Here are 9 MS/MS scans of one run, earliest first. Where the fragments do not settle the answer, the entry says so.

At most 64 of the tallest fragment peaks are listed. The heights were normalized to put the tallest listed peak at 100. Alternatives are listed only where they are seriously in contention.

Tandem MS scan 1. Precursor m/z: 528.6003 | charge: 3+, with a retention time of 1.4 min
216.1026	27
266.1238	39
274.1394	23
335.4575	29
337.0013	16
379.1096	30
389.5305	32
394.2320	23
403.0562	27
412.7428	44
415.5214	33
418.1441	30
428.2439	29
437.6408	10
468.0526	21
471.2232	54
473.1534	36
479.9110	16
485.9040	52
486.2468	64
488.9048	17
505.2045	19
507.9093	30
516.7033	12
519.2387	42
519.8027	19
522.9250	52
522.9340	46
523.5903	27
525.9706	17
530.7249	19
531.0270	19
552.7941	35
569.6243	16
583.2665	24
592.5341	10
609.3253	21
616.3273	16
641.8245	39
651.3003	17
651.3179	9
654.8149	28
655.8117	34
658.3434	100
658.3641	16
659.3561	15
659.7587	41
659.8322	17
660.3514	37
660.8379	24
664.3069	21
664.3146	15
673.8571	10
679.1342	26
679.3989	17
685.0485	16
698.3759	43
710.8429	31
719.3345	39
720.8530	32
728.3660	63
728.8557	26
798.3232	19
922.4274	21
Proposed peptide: GAHTNTTDKPREEK
Conf.: probable, 90%
Close rivals: none in contention
Intensity explained: 20% | Cleavages seen: 6 of 13
Assignments:
  266.1238 b3
  522.9250 parent-17^3+
  651.3179 y11-17^2+
  654.8149 b12^2+
  658.3434 y5
  659.8322 y11^2+
  719.3345 b13^2+
  728.3660 y12^2+
  798.3232 b8

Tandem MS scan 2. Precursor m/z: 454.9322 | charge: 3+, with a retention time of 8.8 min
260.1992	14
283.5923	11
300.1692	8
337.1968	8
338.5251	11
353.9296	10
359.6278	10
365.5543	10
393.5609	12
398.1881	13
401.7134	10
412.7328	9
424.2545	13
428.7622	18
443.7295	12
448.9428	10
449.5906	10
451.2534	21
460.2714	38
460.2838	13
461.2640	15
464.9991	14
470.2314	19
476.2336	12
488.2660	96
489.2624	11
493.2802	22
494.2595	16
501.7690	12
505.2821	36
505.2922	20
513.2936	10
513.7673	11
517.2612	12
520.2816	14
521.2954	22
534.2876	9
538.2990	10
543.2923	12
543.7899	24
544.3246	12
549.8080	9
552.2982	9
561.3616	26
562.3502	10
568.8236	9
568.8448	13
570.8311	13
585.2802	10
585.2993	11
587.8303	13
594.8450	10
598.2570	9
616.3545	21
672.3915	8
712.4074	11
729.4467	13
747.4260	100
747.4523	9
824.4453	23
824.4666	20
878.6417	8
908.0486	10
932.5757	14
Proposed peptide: RAPYKGEVTTLK
Conf.: secure, 99%
Close rivals: none in contention
Intensity explained: 41% | Cleavages seen: 7 of 11
Assignments:
  260.1992 y2
  300.1692 b5-17^2+
  337.1968 b6^2+
  401.7134 b7^2+
  451.2534 b8^2+
  460.2714 a4
  488.2660 b4
  501.7690 b9^2+
  543.2923 b10-18^2+
  543.7899 b10-17^2+
  544.3246 y5-17
  552.2982 b10^2+
  561.3616 y5
  594.8450 y11-18^2+
  616.3545 b5
  672.3915 y6-18
  747.4260 y7

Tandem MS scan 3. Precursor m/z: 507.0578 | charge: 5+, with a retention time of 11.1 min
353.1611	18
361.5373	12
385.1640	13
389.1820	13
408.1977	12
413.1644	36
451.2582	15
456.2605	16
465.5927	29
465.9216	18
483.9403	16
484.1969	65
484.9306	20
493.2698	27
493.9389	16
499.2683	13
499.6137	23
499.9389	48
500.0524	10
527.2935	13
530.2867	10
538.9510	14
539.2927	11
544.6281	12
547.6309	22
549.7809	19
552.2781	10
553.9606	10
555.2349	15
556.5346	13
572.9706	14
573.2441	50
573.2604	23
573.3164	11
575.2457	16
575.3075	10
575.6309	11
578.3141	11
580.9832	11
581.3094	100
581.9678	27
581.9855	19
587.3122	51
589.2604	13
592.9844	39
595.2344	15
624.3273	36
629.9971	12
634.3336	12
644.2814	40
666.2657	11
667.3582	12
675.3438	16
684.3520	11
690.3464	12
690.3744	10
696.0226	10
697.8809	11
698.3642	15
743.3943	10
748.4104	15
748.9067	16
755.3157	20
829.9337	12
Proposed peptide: KYNAEKPKNAIHTYTQAGSHMAA
Conf.: probable, 90%
Close rivals: none in contention
Intensity explained: 24% | Cleavages seen: 6 of 22
Assignments:
  389.1820 b3-17
  465.5927 b12^3+
  499.2683 b13^3+
  555.2349 y6-18
  573.2441 y6
  587.3122 b15^3+
  589.2604 b5-17
  629.9971 b16^3+
  644.2814 y7
  697.8809 b12^2+
  748.4104 b13^2+
  748.9067 b13^2+ iso1
  755.3157 y8-17
  829.9337 b14^2+

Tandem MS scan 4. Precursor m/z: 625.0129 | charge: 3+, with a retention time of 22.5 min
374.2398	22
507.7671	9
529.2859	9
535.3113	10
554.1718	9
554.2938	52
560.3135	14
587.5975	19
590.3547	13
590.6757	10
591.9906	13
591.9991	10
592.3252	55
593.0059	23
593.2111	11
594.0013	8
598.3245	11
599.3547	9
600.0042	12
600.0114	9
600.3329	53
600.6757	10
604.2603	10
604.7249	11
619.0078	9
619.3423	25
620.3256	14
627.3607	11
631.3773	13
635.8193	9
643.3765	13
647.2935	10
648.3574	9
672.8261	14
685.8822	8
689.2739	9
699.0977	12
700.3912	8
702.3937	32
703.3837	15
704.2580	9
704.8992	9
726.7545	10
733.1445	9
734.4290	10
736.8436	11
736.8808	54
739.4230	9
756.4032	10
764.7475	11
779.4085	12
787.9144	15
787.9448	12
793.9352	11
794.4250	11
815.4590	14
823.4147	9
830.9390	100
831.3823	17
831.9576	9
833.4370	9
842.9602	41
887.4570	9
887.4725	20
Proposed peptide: VLSGEDKSNIKAAWGKIG
Conf.: probable, 90%
Close rivals: none in contention
Intensity explained: 33% | Cleavages seen: 6 of 17
Assignments:
  374.2398 y4
  554.2938 y16^3+
  560.3135 y5
  591.9906 y17^3+
  619.0078 parent-18^3+
  619.3423 parent-17^3+
  648.3574 b13-18^2+
  685.8822 y13-17^2+
  702.3937 y7
  830.9390 y16^2+
  842.9602 b16^2+
  887.4725 y17^2+

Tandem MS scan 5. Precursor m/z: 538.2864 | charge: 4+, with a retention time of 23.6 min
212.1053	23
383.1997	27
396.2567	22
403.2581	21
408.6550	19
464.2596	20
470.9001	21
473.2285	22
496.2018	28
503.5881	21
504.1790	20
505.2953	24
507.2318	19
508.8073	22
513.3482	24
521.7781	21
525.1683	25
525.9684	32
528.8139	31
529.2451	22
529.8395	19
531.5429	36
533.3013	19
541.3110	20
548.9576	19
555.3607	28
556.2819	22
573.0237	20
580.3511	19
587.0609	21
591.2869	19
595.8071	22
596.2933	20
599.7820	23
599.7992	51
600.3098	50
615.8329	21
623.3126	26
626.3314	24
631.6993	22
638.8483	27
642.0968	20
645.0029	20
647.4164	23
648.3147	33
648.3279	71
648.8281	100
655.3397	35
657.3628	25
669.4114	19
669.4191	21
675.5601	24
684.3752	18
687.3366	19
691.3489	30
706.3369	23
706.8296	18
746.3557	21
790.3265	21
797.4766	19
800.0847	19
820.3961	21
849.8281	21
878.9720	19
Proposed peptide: ALKTVINDPSYKENAMRLS
Conf.: probable, 90%
Close rivals: none in contention
Intensity explained: 26% | Cleavages seen: 8 of 18
Assignments:
  396.2567 b4-18
  470.9001 y12^3+
  513.3482 b5
  548.9576 b15^3+
  556.2819 y9^2+
  591.2869 y10-17^2+
  599.7992 y10^2+
  648.3279 y11^2+
  648.8281 y11^2+ iso1
  657.3628 b12-17^2+
  691.3489 y6
  820.3961 y7

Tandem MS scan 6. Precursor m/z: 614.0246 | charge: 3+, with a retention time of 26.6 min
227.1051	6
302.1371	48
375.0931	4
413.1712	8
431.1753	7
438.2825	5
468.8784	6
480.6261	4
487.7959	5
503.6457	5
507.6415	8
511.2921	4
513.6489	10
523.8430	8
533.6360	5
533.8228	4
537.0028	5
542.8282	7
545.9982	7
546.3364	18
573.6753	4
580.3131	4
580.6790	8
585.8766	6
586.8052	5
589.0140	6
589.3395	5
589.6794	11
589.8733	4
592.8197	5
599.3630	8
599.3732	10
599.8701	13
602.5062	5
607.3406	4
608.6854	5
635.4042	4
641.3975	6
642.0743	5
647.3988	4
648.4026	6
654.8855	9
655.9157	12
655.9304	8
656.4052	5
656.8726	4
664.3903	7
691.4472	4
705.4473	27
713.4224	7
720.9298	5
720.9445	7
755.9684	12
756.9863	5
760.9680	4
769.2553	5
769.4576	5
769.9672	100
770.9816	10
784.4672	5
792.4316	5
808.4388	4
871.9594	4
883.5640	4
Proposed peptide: TGRKDTVVKVLIVEPEG
Conf.: probable, 90%
Close rivals: none in contention
Intensity explained: 45% | Cleavages seen: 5 of 16
Assignments:
  227.1051 int. EP
  302.1371 y3
  413.1712 y4-18
  431.1753 y4
  533.8228 b10-18^2+
  542.8282 b10^2+
  599.3732 b11^2+
  599.8701 b11^2+ iso1
  647.3988 b12-17^2+
  655.9157 b12^2+
  705.4473 b13^2+
  760.9680 b14-18^2+
  769.9672 b14^2+

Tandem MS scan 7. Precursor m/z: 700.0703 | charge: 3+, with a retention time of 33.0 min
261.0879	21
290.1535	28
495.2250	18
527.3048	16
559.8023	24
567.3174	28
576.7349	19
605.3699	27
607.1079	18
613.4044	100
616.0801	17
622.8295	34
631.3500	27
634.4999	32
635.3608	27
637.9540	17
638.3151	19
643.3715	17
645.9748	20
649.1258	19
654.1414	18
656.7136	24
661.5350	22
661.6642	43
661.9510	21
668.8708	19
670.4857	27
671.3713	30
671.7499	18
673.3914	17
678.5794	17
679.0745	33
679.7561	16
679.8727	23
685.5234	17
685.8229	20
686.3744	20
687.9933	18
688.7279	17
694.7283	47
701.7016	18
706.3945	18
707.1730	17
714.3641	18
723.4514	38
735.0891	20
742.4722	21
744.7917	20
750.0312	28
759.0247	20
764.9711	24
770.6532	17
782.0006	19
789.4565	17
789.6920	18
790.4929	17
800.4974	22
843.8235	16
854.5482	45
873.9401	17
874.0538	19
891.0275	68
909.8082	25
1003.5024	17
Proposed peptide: M(+15.99)GLAMKLQNLQLQPGKAKL
Conf.: favoured, 80%
Close rivals: MGLAM(+15.99)KLQNLQLQPGKAKL (outside chance, 10%)
These differ only in where the modification sits.
Assignments, assuming the first:
  290.1535 a3
  605.3699 y11^2+
  613.4044 y6
  622.8295 b11^2+
  854.5482 y8
  891.0275 y16^2+
  1003.5024 b9

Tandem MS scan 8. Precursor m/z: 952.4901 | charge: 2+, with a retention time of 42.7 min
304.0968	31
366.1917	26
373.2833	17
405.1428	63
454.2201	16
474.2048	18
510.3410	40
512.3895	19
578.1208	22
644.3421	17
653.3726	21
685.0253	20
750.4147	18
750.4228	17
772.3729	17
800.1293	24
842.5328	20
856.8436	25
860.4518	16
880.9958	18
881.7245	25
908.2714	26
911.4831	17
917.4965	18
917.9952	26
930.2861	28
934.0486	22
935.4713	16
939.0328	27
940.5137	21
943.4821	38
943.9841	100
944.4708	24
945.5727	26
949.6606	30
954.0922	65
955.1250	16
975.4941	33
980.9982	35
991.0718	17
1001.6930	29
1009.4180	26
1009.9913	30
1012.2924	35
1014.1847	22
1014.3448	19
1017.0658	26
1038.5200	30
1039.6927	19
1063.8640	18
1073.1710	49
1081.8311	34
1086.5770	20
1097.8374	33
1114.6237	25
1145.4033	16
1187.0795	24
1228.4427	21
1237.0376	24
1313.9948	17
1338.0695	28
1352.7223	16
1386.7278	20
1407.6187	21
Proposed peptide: (+42.01)-M(+15.99)NTLSEGNGTFAIHLLK
Conf.: probable, 90%
Close rivals: none in contention
Intensity explained: 20% | Cleavages seen: 5 of 16
Assignments:
  304.0968 b2
  373.2833 y3
  405.1428 b3
  510.3410 y4
  750.4147 y14^2+
  943.4821 parent-18^2+
  943.9841 parent-17^2+
  1386.7278 y13

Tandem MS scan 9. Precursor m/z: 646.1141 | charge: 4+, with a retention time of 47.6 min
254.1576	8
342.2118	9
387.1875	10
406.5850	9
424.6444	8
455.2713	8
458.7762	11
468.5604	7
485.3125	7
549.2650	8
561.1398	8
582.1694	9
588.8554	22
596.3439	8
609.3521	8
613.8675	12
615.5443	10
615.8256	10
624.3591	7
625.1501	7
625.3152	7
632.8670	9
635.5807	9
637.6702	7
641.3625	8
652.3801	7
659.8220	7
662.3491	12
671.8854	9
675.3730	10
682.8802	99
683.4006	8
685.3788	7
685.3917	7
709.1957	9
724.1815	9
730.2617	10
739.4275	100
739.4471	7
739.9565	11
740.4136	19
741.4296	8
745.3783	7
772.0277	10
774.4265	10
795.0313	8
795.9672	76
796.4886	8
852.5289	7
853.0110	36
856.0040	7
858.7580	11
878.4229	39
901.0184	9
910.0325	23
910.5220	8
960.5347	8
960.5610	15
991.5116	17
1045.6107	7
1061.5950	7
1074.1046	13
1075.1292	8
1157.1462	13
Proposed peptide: LSAYGGITDIIIGMPHRGRLNLLT
Conf.: probable, 90%
Close rivals: none in contention
Intensity explained: 50% | Cleavages seen: 11 of 23
Assignments:
  387.1875 int. GITD
  549.2650 b6
  588.8554 y10^2+
  662.3491 b7
  682.8802 y12^2+
  739.4275 y13^2+
  745.3783 b8-18
  795.9672 y14^2+
  878.4229 b9
  901.0184 y16-18^2+
  910.0325 y16^2+
  960.5347 y17^2+
  991.5116 b10
  1045.6107 y19^2+
  1061.5950 b20^2+
  1074.1046 y20^2+

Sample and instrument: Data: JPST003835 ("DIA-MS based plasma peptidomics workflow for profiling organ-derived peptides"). Sample species: Mus musculus. Conditions of this sample: material: liver; extract: endogenous peptide extract. Peptides analyzed as is, no protease digest. Instrument used: timsTOF HT.